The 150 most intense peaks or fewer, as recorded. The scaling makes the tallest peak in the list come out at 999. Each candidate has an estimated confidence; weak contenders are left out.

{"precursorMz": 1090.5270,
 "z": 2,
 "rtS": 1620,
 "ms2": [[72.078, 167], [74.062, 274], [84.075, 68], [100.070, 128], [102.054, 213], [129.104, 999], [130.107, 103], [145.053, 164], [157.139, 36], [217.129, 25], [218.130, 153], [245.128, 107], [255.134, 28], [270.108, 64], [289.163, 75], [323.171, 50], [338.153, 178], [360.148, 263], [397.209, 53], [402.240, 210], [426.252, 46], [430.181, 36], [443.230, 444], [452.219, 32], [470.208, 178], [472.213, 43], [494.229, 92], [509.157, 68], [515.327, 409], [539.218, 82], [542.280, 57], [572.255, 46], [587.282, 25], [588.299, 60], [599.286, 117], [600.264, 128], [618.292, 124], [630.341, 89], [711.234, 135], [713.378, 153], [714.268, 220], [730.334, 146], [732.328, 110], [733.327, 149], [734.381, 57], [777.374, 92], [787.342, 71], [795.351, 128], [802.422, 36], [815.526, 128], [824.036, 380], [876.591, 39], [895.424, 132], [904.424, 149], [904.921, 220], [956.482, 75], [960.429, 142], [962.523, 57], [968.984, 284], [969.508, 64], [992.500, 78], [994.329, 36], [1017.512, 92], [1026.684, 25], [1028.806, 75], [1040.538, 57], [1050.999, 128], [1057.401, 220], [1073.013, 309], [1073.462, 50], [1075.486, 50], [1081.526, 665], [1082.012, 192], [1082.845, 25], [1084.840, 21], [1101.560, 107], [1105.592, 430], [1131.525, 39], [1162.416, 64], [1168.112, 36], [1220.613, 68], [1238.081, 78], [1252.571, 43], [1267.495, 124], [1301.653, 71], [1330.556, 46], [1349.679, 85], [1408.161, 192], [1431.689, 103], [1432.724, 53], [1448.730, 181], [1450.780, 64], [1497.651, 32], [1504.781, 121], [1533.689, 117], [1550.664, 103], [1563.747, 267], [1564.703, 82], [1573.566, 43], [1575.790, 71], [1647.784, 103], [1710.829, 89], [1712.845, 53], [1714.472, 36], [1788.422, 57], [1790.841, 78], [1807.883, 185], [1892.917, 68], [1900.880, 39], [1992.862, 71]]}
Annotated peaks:
mz,ion
72.078,immonium V
102.054,a1+
289.163,y2+
360.148,PFD internal
402.240,y3+
452.219,b4-H2O+
470.208,b4+
515.327,y4+
599.286,b5-H2O+
600.264,b5-NH3+
630.341,y5+
732.328,b6+
895.424,y15-H2O++
904.424,y15++
904.921,y15++ isotope
960.429,b8+
992.500,y8+
1017.512,y17-NH3++
1057.401,b9-H2O+
1075.486,b9+
1081.526,parent-H2O++
1082.012,parent-NH3++
1105.592,y9+
1220.613,y10+
1349.679,y11+
1431.689,y12-NH3+
1448.730,y12+
1533.689,b13-NH3+
1550.664,b13+
1563.747,y13+
1710.829,y14+
1790.841,y15-NH3+
1807.883,y15+
Plausible peptides: {"EDKPFDVEDLNTFDILNR": "high, 99%"}
Molecular formula: C96H146N24O34
Calculated mass: 2179.0433 Da
Precursor mass error: -1.8 ppm
Matched intensity: 41%
Source protein: MICOS complex subunit MIC60 (408548, A0A7M7LQI1)
Residues: 666-683
Neutral mass: 2179.039 Da
Stretches of unproven order: E1-K3, N11-F13, N17-R18

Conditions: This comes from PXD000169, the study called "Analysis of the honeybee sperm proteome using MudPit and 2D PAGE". The sample analysed here came from Apis mellifera. Recorded for this sample: material: sperm; time: adult male, 2-3 weeks after emergence; method: MudPIT, strong cation exchange then C18, Agilent QTOF. The proteins had been digested by trypsin.